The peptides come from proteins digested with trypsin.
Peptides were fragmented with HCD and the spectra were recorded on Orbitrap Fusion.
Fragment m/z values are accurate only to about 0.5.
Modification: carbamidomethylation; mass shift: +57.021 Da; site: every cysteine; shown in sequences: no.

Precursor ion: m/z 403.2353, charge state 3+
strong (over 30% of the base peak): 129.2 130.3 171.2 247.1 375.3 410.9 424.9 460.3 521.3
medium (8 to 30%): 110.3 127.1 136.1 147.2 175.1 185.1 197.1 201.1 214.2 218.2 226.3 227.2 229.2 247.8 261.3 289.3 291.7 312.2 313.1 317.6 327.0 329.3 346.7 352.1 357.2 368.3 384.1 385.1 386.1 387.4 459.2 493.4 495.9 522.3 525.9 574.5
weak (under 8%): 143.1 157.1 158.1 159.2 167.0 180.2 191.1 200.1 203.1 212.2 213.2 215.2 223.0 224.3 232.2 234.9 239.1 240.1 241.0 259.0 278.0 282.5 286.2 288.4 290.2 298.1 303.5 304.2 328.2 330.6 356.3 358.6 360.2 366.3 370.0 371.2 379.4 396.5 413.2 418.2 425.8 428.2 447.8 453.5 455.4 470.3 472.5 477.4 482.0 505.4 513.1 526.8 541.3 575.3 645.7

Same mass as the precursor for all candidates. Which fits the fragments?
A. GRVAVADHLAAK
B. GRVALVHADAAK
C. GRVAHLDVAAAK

C - GRVAHLDVAAAK. The b and y ion matches total 13 for A, 14 for B and 20 for C.

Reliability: 99%
Annotation:
m/z 147.2: y1
m/z 218.2: y2
m/z 289.3: y3
m/z 360.2: y4
m/z 459.2: y5
m/z 574.5: y6
m/z 214.2: b2
m/z 313.1: b3
m/z 384.1: b4
m/z 521.3: b5
m/z 261.3: b5 2+
m/z 317.6: b6 2+
m/z 375.3: b7 2+
m/z 424.9: b8 2+
m/z 460.3: b9 2+
m/z 495.9: b10 2+
m/z 129.2: y1-H2O
m/z 201.1: y2-NH3
m/z 197.1: b2-NH3
m/z 575.3: y6 13C